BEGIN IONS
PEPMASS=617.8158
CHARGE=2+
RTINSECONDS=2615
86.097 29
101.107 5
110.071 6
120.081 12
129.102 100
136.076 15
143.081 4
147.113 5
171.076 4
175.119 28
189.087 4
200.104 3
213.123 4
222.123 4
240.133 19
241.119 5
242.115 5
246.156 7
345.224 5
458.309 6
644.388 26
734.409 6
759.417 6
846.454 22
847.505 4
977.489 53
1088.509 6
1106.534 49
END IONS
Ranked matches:
* KEMSDWLVAR - high
Calculated monoisotopic mass: 1233.6176 Da
Mass error: -0.4 ppm
Intensity explained: 59%
Measured neutral mass: 1233.617 Da
Ions assigned: 86.097 immonium L/I | 101.107 a1 | 175.119 y1 | 240.133 b2-18 | 241.119 b2-17 | 246.156 y2 | 345.224 y3 | 458.309 y4 | 644.388 y5 | 759.417 y6 | 846.454 y7 | 977.489 y8 | 1106.534 y9

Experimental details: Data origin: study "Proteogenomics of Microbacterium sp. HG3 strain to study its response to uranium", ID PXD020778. The sample is from Microbacterium sp. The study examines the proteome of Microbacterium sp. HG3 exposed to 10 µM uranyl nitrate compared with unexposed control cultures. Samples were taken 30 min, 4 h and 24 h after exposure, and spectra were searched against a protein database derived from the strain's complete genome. The sample: strain: HG3. Cleaved with trypsin. Analysis was carried out on Q Exactive HF.